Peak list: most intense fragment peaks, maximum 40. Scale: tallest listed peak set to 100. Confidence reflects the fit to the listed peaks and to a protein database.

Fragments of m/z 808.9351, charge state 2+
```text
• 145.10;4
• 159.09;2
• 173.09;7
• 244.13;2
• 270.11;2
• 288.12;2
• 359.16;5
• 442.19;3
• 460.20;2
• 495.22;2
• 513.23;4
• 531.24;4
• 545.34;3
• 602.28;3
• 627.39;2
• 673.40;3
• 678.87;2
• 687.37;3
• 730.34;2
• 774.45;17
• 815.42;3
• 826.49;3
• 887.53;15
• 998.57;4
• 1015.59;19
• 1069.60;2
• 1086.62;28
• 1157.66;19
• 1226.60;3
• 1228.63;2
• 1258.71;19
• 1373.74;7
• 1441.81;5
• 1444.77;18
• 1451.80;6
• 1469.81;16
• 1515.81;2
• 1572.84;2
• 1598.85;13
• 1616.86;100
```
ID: TAADTAAQITQRKLE
Certainty: confident, 99%
Other contenders: none close
PTMs: none
Elemental formula: C67H117N21O25
Calculated monoisotopic mass: 1615.8529 Da
Precursor error: +1.7 ppm
Intensity explained: 91%
Cleavages seen: 14 of 14
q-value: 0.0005
Precursor neutral mass: 1615.856 Da
Order not fixed by the main ion series: none
Fragment matches: 145.10 = a2+, 173.09 = b2+, 244.13 = b3+, 270.11 = internal-ADT-H2O, 288.12 = internal-ADT, 359.16 = b4+, 442.19 = b5-H2O+, 460.20 = b5+, 513.23 = b6-H2O+, 531.24 = b6+, 545.34 = y4+, 602.28 = b7+, 673.40 = y5+, 678.87 = b13++, 687.37 = y12++, 730.34 = b8+, 774.45 = y6+, 887.53 = y7+, 998.57 = y8-NH3+, 1015.59 = y8+, 1069.60 = y9-NH3+, 1086.62 = y9+, 1157.66 = y10+, 1228.63 = b12+, 1258.71 = y11+, 1373.74 = y12+, 1441.81 = a14+, 1444.77 = y13+, 1451.80 = b14-H2O+, 1469.81 = b14+, 1515.81 = y14+, 1616.86 = prec+

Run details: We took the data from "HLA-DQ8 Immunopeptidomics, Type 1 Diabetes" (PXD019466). Organism: Homo sapiens. Conditions of this sample: material: B lymphoblastoid cells (EBV-transformed), HLA-DQ8 immunopurified peptides; extract: anti-HLA-DQ immunoaffinity, acid elution. Which protease was used? None; the peptides were measured undigested. The spectra were recorded on Orbitrap Fusion.